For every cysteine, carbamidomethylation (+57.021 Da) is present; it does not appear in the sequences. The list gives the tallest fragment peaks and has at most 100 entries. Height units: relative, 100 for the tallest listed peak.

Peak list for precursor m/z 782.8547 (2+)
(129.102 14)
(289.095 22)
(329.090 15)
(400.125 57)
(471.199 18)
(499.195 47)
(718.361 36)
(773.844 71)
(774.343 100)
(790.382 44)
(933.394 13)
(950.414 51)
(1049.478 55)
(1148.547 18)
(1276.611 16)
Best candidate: QCGAVVCGPCSNKK (fairly confident)
Mods: only the fixed ones
Matched intensity: 91%
Cleavages seen: 5 of 13
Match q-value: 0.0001
Fragment matches: {"129.10": "y1-H2O", "289.10": "b2", "329.09": "b3-NH3", "400.13": "b4-NH3", "499.20": "b5-NH3", "773.84": "precursor-H2O++", "774.34": "precursor-NH3++", "790.38": "y7", "933.39": "y8-NH3", "950.41": "y8", "1049.48": "y9", "1148.55": "y10", "1276.61": "y12"}

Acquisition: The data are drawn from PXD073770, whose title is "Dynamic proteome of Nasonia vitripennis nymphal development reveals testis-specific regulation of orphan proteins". Material from Nasonia vitripennis was analysed. Digestion protease: trypsin. Instrument for these spectra: Q Exactive HF.